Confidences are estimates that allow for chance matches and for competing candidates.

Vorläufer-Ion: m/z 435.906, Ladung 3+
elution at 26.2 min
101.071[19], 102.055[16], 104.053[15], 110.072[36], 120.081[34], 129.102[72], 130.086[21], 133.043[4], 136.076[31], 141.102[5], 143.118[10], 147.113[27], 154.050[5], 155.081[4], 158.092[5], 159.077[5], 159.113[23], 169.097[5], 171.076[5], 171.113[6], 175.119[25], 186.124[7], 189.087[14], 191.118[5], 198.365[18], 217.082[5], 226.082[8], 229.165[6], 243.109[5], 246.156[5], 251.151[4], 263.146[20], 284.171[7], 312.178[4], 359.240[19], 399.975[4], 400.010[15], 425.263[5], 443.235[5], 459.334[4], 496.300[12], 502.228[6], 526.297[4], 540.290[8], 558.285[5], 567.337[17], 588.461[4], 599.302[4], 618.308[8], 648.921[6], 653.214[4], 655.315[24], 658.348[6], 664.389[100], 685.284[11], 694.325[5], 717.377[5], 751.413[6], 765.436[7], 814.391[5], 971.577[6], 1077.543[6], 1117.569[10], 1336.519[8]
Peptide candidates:
* NQQGLTPAHIAR: firm, 99%
Formula: C55H92N20O17
Monoisotopic mass: 1304.6949 Da
Matched intensity: 33%
Bond coverage: 8 of 11
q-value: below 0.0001
Precursor neutral mass: 1304.696 Da
Order not shown by the fragments: N1-Q2, Q3-L5
Peaks accounted for: Imm-Q 101.071, Imm-H 110.072, y1-NH3 158.092, y1 175.119, b2-NH3 226.082, b2 243.109, y2 246.156, y5++ 284.171, y3 359.240, y4 496.300, y5 567.337, y6 664.389, y7 765.436

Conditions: Source organism: Schistosoma mansoni. Conditions of this sample: material: esophageal fragment; time: adult, 45 days after mouse infection. Proteins were digested with trypsin.